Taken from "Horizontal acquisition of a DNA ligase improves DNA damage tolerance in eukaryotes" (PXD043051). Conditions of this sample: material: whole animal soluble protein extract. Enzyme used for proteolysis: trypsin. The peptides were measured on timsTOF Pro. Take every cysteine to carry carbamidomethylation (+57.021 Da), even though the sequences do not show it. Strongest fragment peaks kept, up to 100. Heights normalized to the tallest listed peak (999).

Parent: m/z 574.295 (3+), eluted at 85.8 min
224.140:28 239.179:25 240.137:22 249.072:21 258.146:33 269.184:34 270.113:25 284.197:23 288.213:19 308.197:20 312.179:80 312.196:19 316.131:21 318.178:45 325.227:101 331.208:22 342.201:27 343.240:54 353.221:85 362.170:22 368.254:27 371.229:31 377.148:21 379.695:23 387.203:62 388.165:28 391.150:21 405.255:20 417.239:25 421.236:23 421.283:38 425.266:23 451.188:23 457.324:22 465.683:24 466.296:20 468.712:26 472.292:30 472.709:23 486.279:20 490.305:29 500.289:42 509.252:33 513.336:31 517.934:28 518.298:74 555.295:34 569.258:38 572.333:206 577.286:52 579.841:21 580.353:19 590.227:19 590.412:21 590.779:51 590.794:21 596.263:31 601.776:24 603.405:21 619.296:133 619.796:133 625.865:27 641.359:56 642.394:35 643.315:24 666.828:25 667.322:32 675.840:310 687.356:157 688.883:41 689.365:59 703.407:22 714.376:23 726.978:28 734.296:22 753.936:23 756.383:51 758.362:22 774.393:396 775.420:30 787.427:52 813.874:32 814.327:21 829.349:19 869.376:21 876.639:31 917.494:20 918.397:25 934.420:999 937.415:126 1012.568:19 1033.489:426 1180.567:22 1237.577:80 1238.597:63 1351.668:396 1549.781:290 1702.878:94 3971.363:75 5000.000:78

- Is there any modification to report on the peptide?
  Modifications to report: none.

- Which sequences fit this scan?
  * GLSILGFVCSDFIHR - very likely, 90%

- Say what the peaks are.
  y7 = 934.42, y8 = 1033.49, y6 = 774.39, y11^2 = 675.84, y4 = 572.33, y5 = 687.36, y10^2 = 619.30, y10^2+i = 619.80, b4-H2O = 353.22, y10 = 1237.58, y2 = 312.18, y9^2 = 590.78, y6-H2O = 756.38, y4-NH3 = 555.30, b3 = 258.15, y11-NH3^2 = 667.32, b4 = 371.23, y11-H2O^2 = 666.83, y3 = 425.27, internal ILG = 284.20, b3-H2O = 240.14, y9 = 1180.57, b5-H2O = 466.30

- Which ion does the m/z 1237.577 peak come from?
  The peak at m/z 1237.577 is assigned to y10, which represents the last 10 residues (GFVCSDFIHR), charge 1+.